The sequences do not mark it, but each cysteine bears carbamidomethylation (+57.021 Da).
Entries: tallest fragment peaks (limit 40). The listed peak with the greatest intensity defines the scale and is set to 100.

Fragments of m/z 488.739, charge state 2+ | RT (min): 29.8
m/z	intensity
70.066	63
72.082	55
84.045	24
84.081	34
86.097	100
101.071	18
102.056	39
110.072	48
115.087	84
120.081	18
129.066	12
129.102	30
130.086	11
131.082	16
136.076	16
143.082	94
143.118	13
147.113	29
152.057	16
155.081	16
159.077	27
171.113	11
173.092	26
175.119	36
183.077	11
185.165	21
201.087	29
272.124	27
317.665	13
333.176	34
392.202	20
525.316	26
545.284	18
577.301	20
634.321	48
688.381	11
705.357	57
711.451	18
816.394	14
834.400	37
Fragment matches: 147.11 y1; 333.18 y3; 577.30 y5; 634.32 y6; 317.67 y6^2+; 705.36 y7; 834.40 y8; 143.08 b2; 272.12 b3; 129.10 y1-H2O; 130.09 y1-NH3; 816.39 y8-H2O; 115.09 a2; 101.07 internal-AG-CO; 129.07 internal-AG; 155.08 internal-GP; 173.09 internal-AE-CO; 183.08 internal-AE-H2O; 201.09 internal-AE; 70.07 imm P; 84.05 imm E-H2O; 84.08 imm K-NH3; 102.06 imm E; 120.08 imm F
Sequence: AAEAGPFGQ(deam)K - 98%
Mods: deamidation on Q9; Formula: C43H65N11O15; Calculated mass: 975.4662 Da; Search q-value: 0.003; Measured neutral mass: 975.463 Da

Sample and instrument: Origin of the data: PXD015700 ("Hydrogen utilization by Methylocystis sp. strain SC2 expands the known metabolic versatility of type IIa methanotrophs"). The origin of the sample is Methylocystis hydrogenophila. Sample details: strain: SC2; material: cells. The sample was digested using trypsin. The measurements were made on Q Exactive.